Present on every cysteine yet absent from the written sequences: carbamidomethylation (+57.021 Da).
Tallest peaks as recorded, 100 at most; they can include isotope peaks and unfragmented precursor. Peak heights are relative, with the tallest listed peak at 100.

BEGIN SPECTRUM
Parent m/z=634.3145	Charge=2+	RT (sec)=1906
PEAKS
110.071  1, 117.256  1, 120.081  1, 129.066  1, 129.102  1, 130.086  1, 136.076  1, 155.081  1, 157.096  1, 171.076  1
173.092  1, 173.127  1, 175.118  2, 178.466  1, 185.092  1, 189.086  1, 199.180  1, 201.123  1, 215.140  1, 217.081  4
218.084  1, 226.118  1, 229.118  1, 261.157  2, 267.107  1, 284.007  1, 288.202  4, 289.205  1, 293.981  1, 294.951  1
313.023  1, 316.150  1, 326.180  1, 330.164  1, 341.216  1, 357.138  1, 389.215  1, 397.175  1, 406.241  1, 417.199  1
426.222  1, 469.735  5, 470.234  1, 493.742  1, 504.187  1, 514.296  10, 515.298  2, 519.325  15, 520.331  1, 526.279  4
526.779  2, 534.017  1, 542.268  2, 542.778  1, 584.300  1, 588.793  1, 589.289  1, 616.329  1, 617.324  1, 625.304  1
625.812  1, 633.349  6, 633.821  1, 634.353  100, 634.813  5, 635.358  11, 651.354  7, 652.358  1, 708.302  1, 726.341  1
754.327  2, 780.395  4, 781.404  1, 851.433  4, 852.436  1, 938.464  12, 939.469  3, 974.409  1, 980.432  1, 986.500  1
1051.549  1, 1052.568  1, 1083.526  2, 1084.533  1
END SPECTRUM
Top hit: TDISAQ(+0.98)HPELR (very high)
Mods: deamidation on Q6; Theoretical neutral mass: 1266.6204 Da; Explained intensity: 34%; Source protein: Secernin-2 (SCRN2, Q96FV2); Order not shown by the fragments: T1-D2, P8-E9
Marked peaks: y1 +R = 175.118, y2 +L = 288.202, y4 +PE = 514.296, y5 +H = 651.354, y5²⁺ = 326.180, y6 +Q(+0.98) = 780.395, y7 +A = 851.433, y7²⁺ = 426.222, y8 +S = 938.464, y8²⁺ = 469.735, y9 +I = 1051.549, y9²⁺ = 526.279, b2 +TD = 217.081, b3 +I = 330.164, b4 +S = 417.199, b7 +AQ(+0.98)H = 754.327, b9 +PE = 980.432, a2 = 189.086, a7 = 726.341, precursor-H2O²⁺ = 625.304, internal IS-CO = 173.127, internal IS = 201.123, internal DI = 229.118, internal Q(+0.98)H = 267.107, internal DIS = 316.150, imm. H = 110.071, b2 iso1 = 218.084, y2 iso1 = 289.205, y8²⁺ iso1 = 470.234, y4 iso1 = 515.298, y9²⁺ iso1 = 526.779, y5 iso1 = 652.358, y6 iso1 = 781.404, y7 iso1 = 852.436, y8 iso1 = 939.469

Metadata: Species sampled: Homo sapiens. The experiment used HCD for fragmentation.